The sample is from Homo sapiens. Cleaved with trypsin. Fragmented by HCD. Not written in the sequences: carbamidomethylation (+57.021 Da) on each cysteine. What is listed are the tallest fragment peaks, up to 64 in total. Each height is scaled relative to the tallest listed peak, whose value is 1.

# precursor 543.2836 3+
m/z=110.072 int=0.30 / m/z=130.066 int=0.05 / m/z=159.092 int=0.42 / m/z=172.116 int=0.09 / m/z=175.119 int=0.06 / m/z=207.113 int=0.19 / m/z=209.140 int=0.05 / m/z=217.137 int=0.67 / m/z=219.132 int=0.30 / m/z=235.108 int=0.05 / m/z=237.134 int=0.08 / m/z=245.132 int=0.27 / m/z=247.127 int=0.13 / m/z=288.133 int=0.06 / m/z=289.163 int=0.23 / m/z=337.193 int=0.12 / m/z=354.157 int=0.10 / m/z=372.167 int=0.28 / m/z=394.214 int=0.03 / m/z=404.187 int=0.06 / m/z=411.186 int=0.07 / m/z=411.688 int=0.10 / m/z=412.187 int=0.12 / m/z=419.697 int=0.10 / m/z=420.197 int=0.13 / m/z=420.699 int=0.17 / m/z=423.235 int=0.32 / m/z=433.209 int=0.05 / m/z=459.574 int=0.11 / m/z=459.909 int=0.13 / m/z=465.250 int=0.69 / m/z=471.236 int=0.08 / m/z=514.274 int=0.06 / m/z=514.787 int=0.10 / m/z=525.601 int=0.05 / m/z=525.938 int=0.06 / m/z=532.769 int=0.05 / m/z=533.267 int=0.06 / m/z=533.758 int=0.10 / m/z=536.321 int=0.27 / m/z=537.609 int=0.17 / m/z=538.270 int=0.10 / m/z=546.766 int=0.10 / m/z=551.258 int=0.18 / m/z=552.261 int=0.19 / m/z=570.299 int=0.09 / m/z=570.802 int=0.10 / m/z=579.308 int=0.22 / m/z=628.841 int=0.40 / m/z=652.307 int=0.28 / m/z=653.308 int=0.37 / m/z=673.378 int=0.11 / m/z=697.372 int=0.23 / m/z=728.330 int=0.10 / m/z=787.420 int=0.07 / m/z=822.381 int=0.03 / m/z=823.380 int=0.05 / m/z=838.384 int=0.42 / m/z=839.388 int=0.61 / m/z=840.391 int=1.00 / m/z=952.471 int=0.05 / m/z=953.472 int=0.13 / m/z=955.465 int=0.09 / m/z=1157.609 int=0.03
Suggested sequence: SFHVEGALNHIFTR (high, 99%)
Modified residues: none | Chemical formula: C74H110N22O20 | Calculated monoisotopic mass: 1626.8267 Da | Precursor mass error: +1.4 ppm | Bond coverage: 11 of 13 | Taxon: Homo sapiens | Measured neutral mass: 1626.829 Da
Ion assignments:
m/z 110.072: H immonium
m/z 175.119: y1
m/z 207.113: a2
m/z 235.108: b2
m/z 337.193: y5^2+
m/z 354.157: b3-18
m/z 372.167: b3
m/z 394.214: y6^2+
m/z 423.235: y3
m/z 465.250: y12^3+
m/z 471.236: b4
m/z 514.274: y13^3+
m/z 514.787: y9^2+
m/z 536.321: y4
m/z 537.609: p-17^3+
m/z 546.766: b10^2+
m/z 570.299: y10-18^2+
m/z 570.802: y10-18^2+ 13C
m/z 579.308: y10^2+
m/z 628.841: y11^2+
m/z 673.378: y5
m/z 697.372: y12^2+
m/z 728.330: b7
m/z 787.420: y6
m/z 955.465: b9
m/z 1157.609: y10
Likely interfering peptide: MLWTFDNR/2 at m/z 541.76, with b2 245.132, y2 289.163, y3 404.187, y4 551.258, y5 652.307, y6 838.384